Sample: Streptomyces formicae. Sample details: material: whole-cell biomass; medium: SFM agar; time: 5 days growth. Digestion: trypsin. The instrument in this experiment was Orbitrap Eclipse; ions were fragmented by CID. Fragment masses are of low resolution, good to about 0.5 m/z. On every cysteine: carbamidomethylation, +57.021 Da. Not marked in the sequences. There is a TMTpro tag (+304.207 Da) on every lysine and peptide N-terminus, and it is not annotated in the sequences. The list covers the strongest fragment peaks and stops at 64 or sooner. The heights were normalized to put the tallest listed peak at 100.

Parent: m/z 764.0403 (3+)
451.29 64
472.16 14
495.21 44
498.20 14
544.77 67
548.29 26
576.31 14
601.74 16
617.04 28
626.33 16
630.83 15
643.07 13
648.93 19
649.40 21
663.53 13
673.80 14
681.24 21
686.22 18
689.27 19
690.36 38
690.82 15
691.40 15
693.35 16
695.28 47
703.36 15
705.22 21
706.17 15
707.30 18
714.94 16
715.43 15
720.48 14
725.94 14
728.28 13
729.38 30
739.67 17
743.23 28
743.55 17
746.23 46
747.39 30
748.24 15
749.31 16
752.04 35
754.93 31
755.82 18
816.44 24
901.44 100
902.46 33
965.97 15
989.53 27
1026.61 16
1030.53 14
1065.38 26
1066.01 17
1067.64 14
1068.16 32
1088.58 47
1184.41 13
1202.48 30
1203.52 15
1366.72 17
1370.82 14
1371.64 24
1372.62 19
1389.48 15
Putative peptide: GWTGPDAVDGEPVENTWR - secure, 99%
Modifications: only the fixed ones
Molecular formula: C95[13C]7H149N25[15N]2O33
Monoisotopic mass: 2289.0987 Da
Bond coverage: 8 of 17
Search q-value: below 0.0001
Protein's organism: Streptomyces formicae
Assignments: 901.44 y7 | 451.29 y7^2+ | 695.28 b11^2+ | 1088.58 b8 | 495.21 b7^2+ | 902.46 y7 isotope | 1202.48 y10 | 989.53 b7 | 548.29 b2 | 1371.64 b11-18 | 649.40 b3 | 705.22 y5 | 601.74 y10^2+ | 630.83 b10^2+ | 1030.53 y8 | 576.31 y4